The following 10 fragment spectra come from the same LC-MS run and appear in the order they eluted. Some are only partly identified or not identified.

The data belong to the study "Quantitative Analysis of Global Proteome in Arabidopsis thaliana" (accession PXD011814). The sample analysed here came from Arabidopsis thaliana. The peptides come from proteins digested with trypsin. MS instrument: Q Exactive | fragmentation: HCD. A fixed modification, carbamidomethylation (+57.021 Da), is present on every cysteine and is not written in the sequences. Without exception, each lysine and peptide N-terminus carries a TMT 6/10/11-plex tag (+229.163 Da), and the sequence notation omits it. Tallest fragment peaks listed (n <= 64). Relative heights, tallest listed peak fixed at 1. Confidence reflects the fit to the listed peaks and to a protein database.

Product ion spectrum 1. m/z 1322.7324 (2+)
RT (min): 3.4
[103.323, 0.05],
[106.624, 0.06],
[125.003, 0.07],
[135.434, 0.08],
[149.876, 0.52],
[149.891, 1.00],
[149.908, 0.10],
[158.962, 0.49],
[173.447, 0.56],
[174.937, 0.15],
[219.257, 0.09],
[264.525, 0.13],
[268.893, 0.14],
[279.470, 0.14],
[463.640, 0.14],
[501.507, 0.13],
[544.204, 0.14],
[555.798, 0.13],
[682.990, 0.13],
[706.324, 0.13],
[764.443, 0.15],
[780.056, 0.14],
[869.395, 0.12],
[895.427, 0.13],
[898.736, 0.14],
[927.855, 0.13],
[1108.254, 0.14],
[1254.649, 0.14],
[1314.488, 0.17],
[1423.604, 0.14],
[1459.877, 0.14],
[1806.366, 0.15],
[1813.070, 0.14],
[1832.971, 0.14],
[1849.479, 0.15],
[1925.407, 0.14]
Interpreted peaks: no assignments
Best hit: none found

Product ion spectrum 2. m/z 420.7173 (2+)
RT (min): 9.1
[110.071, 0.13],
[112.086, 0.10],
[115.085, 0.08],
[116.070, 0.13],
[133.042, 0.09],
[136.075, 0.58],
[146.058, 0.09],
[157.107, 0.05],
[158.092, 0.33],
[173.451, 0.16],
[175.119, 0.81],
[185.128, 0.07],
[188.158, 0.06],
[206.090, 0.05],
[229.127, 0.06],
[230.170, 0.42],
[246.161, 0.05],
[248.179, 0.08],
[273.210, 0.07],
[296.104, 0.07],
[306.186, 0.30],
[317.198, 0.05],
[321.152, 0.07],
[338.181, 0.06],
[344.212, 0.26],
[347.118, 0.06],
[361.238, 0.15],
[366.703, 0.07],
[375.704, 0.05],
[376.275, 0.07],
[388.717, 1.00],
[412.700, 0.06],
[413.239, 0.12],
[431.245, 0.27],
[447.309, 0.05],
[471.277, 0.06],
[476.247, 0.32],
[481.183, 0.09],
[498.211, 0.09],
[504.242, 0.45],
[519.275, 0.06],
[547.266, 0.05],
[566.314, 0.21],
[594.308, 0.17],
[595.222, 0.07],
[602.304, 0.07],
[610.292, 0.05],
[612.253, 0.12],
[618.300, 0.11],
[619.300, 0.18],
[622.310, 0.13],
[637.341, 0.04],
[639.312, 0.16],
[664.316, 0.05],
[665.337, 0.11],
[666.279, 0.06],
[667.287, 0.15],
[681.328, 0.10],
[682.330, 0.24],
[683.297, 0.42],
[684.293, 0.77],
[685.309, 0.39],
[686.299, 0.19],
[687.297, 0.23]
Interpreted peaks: no assignments
Best hit: unknown

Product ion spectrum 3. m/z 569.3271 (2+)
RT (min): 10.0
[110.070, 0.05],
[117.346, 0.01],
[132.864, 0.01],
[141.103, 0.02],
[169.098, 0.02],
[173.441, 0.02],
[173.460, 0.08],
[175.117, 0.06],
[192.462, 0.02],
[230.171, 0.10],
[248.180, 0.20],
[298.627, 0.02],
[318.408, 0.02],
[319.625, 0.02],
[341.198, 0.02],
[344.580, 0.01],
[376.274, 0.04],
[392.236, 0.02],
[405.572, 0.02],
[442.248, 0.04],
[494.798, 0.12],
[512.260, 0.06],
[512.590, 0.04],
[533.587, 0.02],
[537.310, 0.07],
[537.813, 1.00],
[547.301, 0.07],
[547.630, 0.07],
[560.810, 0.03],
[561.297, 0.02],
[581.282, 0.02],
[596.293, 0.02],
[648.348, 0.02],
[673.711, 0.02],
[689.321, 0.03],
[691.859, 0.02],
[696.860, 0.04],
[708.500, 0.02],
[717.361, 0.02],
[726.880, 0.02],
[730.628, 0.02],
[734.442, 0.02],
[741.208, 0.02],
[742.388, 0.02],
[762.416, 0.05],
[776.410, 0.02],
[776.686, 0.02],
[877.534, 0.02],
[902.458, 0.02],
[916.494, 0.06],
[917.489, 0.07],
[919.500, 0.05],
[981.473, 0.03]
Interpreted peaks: no assignments
Best hit: not identified

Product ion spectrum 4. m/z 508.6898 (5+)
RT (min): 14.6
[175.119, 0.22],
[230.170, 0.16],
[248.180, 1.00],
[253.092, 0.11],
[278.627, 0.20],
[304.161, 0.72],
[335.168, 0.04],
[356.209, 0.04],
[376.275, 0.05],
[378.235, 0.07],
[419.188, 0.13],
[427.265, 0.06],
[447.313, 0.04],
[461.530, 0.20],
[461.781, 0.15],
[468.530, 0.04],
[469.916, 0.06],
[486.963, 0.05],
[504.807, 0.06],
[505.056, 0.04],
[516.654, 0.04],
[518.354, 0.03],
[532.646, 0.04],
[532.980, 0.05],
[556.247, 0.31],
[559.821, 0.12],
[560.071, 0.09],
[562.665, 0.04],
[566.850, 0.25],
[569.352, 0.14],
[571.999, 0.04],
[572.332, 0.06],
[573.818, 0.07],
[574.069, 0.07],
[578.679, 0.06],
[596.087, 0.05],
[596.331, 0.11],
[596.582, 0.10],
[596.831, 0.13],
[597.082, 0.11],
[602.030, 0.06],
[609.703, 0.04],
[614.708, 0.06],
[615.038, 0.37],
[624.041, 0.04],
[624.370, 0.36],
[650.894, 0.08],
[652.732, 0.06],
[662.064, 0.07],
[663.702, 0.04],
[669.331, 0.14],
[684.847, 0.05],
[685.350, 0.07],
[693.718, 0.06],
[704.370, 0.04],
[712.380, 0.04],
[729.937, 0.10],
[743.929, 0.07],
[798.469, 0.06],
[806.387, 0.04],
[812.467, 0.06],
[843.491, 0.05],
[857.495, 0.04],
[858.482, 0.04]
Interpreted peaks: no assignments
Best hit: not identified

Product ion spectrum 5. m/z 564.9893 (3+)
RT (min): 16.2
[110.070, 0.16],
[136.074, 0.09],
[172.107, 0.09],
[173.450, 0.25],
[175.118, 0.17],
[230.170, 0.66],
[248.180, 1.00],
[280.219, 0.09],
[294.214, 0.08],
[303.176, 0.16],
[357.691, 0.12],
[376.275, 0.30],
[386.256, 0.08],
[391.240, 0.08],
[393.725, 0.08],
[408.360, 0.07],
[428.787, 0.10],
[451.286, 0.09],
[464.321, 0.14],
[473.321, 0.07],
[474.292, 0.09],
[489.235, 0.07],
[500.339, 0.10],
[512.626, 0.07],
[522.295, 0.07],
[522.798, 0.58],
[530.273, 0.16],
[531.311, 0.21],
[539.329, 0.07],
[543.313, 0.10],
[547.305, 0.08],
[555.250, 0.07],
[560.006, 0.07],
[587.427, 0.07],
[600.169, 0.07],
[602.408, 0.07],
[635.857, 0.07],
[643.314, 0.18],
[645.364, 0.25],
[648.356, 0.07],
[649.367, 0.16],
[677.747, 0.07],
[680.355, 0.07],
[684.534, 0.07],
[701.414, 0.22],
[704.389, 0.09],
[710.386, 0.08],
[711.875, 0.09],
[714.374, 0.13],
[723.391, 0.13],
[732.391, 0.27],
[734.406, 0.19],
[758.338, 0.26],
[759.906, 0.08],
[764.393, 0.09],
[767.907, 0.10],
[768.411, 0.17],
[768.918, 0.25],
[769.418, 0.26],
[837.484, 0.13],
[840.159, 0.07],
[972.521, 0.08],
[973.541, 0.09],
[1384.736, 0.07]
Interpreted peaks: no assignments
Best hit: not identified

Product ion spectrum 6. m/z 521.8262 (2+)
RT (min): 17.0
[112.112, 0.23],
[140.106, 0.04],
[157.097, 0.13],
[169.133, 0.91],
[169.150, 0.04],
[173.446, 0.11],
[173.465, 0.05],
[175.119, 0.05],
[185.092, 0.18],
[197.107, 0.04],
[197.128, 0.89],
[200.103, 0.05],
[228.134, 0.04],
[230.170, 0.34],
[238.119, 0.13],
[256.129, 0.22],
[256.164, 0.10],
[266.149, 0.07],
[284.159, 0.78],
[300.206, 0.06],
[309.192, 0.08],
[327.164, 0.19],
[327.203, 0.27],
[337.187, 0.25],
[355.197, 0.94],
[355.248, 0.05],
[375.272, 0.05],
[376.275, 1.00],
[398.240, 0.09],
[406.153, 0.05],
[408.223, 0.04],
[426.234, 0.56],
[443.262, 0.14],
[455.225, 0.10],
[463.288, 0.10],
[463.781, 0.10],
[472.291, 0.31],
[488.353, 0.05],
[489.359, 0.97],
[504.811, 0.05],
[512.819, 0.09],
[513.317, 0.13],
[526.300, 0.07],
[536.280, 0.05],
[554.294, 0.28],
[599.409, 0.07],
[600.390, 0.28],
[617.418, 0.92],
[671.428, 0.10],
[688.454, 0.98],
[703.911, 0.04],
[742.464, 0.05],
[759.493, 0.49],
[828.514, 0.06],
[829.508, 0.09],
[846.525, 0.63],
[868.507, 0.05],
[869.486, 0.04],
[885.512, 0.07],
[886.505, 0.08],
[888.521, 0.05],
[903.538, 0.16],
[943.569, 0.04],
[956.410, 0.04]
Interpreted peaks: no assignments
Best hit: not identified

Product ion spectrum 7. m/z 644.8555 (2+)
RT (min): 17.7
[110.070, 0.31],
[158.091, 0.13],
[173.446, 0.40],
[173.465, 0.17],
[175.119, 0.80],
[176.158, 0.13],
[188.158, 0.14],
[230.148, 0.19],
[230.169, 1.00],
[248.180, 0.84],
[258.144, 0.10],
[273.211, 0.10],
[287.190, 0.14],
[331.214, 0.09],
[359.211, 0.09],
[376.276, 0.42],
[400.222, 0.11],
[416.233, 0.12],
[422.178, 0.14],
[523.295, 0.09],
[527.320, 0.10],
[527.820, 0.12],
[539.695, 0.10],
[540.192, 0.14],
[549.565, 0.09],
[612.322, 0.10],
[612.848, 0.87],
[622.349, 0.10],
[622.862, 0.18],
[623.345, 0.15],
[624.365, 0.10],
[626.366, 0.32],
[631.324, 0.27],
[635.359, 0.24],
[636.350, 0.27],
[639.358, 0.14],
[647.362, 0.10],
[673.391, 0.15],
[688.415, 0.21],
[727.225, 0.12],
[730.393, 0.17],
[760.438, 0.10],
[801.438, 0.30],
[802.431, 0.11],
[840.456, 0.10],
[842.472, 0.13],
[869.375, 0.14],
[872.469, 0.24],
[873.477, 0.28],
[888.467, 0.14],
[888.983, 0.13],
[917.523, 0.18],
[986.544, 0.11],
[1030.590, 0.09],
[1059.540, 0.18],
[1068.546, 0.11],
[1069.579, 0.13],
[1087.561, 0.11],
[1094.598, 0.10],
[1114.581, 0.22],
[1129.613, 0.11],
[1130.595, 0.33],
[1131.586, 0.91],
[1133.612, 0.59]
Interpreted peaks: 158.091 (y1-NH3), 175.119 (y1), 230.169 (whole tag), 287.190 (b1), 400.222 (y3-NH3), 416.233 (b2), 631.324 (b4), 636.350 (p-NH3 2+), 730.393 (b5), 801.438 (b6), 872.469 (b7), 873.477 (y8), 1114.581 (b9)
Best hit: GETNVAALER
Probability correct: 85%
Share of listed intensity explained: 28%

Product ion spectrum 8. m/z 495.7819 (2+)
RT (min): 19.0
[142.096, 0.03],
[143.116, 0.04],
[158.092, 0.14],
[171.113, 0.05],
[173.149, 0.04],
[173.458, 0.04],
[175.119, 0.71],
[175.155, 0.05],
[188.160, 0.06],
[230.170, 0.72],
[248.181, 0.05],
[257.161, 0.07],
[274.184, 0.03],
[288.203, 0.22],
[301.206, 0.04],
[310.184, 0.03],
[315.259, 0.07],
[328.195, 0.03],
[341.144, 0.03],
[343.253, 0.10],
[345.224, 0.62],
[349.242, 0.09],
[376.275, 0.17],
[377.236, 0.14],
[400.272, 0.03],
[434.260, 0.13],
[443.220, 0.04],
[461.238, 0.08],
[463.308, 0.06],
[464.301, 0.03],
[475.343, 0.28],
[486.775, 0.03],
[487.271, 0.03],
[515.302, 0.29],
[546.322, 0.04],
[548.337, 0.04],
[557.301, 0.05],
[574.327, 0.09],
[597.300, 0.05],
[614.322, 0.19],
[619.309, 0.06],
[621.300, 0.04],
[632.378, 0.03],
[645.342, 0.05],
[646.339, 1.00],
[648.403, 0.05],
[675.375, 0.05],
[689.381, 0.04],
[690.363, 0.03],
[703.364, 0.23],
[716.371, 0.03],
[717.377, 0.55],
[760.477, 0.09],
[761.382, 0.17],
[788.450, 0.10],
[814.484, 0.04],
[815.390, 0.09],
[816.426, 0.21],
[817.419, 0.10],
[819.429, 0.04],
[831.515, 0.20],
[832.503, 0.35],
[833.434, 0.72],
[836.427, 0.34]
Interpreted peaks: 143.116 (AV-CO internal), 158.092 (y1-NH3), 171.113 (AV internal), 175.119 (y1), 230.170 (whole tag), 257.161 (y2-NH3), 274.184 (y2), 328.195 (y3-NH3), 341.144 (GPDA internal), 345.224 (y3), 349.242 (a1), 377.236 (b1), 434.260 (b2), 443.220 (y4-NH3), 486.775 (p-H2O 2+), 487.271 (p-NH3 2+), 557.301 (y5), 597.300 (y6-NH3), 614.322 (y6), 646.339 (b4), 689.381 (a5), 717.377 (b5)
Best hit: FGPDAVR
Probability correct: 55%

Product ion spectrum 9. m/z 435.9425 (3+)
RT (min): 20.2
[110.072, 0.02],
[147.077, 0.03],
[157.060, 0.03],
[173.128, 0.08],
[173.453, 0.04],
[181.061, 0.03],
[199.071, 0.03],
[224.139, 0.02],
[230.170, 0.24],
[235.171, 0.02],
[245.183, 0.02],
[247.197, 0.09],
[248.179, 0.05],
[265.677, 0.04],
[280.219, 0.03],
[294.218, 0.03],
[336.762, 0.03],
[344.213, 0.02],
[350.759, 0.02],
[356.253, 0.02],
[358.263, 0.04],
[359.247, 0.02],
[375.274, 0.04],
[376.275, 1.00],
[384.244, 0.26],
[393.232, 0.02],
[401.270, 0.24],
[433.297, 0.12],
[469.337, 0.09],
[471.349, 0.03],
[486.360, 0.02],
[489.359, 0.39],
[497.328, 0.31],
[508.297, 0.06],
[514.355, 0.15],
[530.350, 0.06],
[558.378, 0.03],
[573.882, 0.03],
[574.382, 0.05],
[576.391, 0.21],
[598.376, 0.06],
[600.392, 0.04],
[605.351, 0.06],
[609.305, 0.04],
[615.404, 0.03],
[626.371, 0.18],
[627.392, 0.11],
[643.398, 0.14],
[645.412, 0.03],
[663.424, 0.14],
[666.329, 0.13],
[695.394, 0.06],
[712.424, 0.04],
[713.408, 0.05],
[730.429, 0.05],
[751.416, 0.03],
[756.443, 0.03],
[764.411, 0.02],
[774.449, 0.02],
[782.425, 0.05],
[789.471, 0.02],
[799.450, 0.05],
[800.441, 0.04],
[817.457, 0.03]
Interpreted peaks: 230.170 (whole tag), 245.183 (y2 2+), 358.263 (y1-H2O), 359.247 (y1-NH3), 376.275 (y1), 471.349 (y2-H2O), 489.359 (y2), 558.378 (y3-H2O), 576.391 (y3), 615.404 (a4), 626.371 (b4-NH3), 643.398 (b4), 645.412 (y4-H2O), 663.424 (y4), 712.424 (b5-H2O), 713.408 (b5-NH3), 730.429 (b5), 789.471 (a6), 799.450 (b6-H2O), 800.441 (b6-NH3), 817.457 (b6)
Best hit: SVNLSSLK
Probability correct: 60%

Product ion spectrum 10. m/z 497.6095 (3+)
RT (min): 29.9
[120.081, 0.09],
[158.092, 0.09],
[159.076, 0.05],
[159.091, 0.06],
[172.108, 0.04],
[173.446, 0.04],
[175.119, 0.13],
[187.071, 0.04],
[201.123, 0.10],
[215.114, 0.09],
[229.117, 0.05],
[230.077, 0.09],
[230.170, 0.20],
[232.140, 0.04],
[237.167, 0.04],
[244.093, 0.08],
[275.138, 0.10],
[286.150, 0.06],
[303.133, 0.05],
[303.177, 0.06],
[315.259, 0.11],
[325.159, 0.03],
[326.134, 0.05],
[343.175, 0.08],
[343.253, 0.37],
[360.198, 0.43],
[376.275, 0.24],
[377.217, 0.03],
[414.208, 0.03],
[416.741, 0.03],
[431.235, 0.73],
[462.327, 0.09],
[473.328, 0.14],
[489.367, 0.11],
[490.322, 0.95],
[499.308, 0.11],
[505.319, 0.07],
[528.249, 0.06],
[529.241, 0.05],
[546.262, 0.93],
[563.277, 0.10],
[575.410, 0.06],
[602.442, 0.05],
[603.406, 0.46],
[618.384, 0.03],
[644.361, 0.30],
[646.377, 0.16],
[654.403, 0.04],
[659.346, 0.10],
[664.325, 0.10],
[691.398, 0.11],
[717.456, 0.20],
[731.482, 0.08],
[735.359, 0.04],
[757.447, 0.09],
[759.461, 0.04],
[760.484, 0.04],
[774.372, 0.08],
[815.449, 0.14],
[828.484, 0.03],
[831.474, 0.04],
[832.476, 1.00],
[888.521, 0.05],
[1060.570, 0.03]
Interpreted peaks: no assignments
Best hit: none found